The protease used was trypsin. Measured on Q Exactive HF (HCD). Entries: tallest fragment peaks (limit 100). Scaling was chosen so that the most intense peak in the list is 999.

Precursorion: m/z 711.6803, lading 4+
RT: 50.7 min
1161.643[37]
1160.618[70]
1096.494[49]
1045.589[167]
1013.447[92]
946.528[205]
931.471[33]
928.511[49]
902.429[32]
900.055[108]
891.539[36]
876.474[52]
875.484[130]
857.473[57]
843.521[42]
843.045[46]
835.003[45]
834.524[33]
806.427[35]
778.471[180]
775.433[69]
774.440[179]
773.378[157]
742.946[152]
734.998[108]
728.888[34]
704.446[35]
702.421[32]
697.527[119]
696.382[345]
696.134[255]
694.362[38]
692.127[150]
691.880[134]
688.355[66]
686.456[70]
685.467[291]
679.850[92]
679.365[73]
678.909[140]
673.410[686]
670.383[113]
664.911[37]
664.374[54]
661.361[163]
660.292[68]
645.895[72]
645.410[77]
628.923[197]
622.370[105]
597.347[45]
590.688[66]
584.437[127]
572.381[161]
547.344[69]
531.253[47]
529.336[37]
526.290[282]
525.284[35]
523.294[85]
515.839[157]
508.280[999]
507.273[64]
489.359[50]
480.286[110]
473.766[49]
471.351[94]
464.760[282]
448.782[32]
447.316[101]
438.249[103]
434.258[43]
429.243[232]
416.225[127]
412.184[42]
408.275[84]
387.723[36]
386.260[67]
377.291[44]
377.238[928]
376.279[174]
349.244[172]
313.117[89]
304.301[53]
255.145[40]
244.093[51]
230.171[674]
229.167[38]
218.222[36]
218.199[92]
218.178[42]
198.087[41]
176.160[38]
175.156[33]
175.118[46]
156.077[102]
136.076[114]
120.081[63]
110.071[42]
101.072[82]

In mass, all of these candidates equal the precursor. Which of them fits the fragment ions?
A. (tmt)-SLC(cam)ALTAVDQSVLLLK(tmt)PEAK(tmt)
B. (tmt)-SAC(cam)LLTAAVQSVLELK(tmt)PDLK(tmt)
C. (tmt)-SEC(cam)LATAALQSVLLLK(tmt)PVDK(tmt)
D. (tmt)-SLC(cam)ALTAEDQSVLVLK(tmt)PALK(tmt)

Pick A, (tmt)-SLC(cam)ALTAVDQSVLLLK(tmt)PEAK(tmt). Matched ions (b and y): 15 for A, 6 for B, 1 for C and 7 for D.

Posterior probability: 99%
Assignments: Q immonium (101.072) | cleaved tag (230.171) | y1 (376.279) | y2 (447.316) | y5(2+) (515.839) | y6(2+) (572.381) | internal LLK(tmt) (584.437) | y7(2+) (628.923) | b4 (661.361) | y4 (673.410) | y8(2+) (685.467) | y9(2+) (734.998) | b5 (774.440) | b6-H2O (857.473) | b6 (875.484) | y12-NH3(2+) (891.539) | y12(2+) (900.055) | b7-H2O (928.511) | b7 (946.528) | b8 (1045.589) | b9 (1160.618)